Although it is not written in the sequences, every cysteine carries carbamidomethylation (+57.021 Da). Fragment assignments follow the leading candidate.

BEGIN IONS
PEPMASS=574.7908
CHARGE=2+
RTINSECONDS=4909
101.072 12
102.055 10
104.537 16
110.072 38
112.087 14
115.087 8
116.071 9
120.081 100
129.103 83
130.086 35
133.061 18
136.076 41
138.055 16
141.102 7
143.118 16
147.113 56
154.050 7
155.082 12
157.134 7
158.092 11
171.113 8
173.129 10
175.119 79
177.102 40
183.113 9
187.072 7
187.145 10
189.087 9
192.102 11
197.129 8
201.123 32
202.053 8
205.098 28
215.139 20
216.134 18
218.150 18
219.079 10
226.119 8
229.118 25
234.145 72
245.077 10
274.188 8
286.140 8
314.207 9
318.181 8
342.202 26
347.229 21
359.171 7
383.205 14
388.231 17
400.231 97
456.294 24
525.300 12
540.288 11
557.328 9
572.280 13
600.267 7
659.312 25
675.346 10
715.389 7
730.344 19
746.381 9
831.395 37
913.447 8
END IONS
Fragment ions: 120.08 immonium F; 400.23 y3; 175.12 y1; 177.10 a2; 831.40 y8; 205.10 b2; 659.31 y6; 730.34 y7; 112.09 immonium R-NH3; 383.21 y3-NH3; 572.28 y5; 101.07 immonium Q; 158.09 y1-NH3; 318.18 b3
Best match: GFITASGDPQR - 99%
PTMs: none
Elemental formula: C49H77N15O17
Matched intensity: 37%
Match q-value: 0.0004
Taxon: Bordetella bronchiseptica
Neutral mass: 1147.567 Da
Order taken from the database: G1-F2, G7-D8, P9-Q10

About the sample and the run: Source species: Bordetella bronchiseptica. The study examines how Bordetella species cope with copper excess. Bacteria grown in Stainer-Scholte medium with or without 2 mM CuSO4 were analysed by shotgun proteomics of soluble and insoluble fractions to find copper-induced proteins. Recorded for this sample: material: cells; medium: Stainer-Scholte medium. Protein digestion was performed with trypsin. Data acquired on Q Exactive.